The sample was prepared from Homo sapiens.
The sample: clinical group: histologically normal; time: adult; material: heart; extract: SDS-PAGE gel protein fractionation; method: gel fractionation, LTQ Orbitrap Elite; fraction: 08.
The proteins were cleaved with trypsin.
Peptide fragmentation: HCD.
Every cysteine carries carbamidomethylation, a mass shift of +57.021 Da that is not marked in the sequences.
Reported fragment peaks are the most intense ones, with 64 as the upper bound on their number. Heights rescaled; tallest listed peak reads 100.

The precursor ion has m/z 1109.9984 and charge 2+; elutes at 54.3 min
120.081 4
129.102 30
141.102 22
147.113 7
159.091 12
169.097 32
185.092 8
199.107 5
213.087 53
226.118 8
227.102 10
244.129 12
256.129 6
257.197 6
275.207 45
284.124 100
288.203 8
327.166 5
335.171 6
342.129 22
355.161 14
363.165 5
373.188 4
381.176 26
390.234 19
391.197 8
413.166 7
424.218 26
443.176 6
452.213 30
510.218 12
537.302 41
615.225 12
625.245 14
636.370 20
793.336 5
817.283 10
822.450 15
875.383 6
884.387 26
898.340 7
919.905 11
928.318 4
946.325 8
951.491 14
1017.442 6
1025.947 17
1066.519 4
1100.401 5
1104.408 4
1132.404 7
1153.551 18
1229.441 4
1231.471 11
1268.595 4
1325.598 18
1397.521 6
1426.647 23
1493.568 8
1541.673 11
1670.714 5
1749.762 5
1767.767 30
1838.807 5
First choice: PAPDAPEDTGDSDEWVFDKK
Assignment confidence: 99%
Precursor error: +5.4 ppm
Share of listed intensity explained: 89%
Cleavages seen: 16 of 19
From protein: Myosin-binding protein C, cardiac-type (MYBPC3, Q14896)
Residues: 697-716
Protein's organism: Homo sapiens
Residues the ladder does not order: P1-A2, P3-D4, G10-D11
Fragment annotation: {"120.081": "F immonium", "129.102": "y1-H2O", "141.102": "a2", "147.113": "y1", "159.091": "W immonium", "169.097": "b2", "185.092": "int PD-CO", "199.107": "int PE-CO", "213.087": "int PD", "227.102": "int PE", "244.129": "int DK", "257.197": "y2-H2O", "275.207": "y2", "284.124": "int APD", "342.129": "int PED", "355.161": "int APDA", "363.165": "b4-H2O", "381.176": "b4", "390.234": "y3", "391.197": "int FDK", "413.166": "int DAPE", "424.218": "a5", "443.176": "int PEDT", "452.213": "b5", "510.218": "int PDAPE", "537.302": "y4", "615.225": "int PEDTGD", "625.245": "int PDAPED", "636.370": "y5", "793.336": "b8", "822.450": "y6", "875.383": "y15-H2O(2+)", "884.387": "y15(2+)", "919.905": "y16(2+)", "951.491": "y7", "1017.442": "y18-NH3(2+)", "1025.947": "y18(2+)", "1066.519": "y8", "1153.551": "y9", "1325.598": "y11", "1397.521": "b14", "1426.647": "y12", "1541.673": "y13", "1670.714": "y14", "1749.762": "y15-H2O", "1767.767": "y15", "1838.807": "y16"}